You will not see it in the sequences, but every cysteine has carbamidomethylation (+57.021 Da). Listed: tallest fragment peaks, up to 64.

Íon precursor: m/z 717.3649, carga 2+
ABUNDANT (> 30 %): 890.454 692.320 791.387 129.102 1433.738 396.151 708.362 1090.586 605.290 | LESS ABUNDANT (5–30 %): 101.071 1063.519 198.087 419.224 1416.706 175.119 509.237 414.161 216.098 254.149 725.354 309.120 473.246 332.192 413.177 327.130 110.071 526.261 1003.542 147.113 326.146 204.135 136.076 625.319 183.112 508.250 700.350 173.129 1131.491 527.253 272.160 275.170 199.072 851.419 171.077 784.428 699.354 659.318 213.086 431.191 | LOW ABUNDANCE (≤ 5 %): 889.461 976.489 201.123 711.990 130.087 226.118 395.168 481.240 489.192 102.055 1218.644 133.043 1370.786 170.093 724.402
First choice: QSQSIVVSGESGAGK [confident]
PTMs: none
Precursor mass error: -0.4 ppm
Intensity explained: 65%
Bonds covered: 12 of 14
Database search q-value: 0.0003
Protein match: Uncharacterized protein (NEMVEDRAFT_v1g171362, A7SJR5)
Protein positions: 143-157
Residues the ladder does not order: Q1-S2, G9-E10
Peak annotations: a1 at 101.07, imm E at 102.06, y1-H2O at 129.10, y1-NH3 at 130.09, y1 at 147.11, internal SI-CO at 173.13, internal SI-H2O at 183.11, b2-H2O at 198.09, b2-NH3 at 199.07, internal SI at 201.12, y2 at 204.14, b2 at 216.10, y3 at 275.17, b3-H2O at 326.15, b3-NH3 at 327.13, y4 at 332.19, b4-H2O at 413.18, b4-NH3 at 414.16, y5 at 419.22, b4 at 431.19, b5-H2O at 526.26, b5-NH3 at 527.25, y7 at 605.29, b6-H2O at 625.32, y8 at 692.32, precursor-H2O^2 at 708.36, b7-H2O at 724.40, y9 at 791.39, y10 at 890.45, y11 at 1003.54, y12 at 1090.59, y13 at 1218.64

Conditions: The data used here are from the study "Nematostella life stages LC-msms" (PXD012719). The biological material was derived from Nematostella vectensis. Proteins were digested with trypsin. Instrument of acquisition: Q Exactive. Peaks come from MaxQuant's processed lists, in which most multiply charged fragments are given as 1+.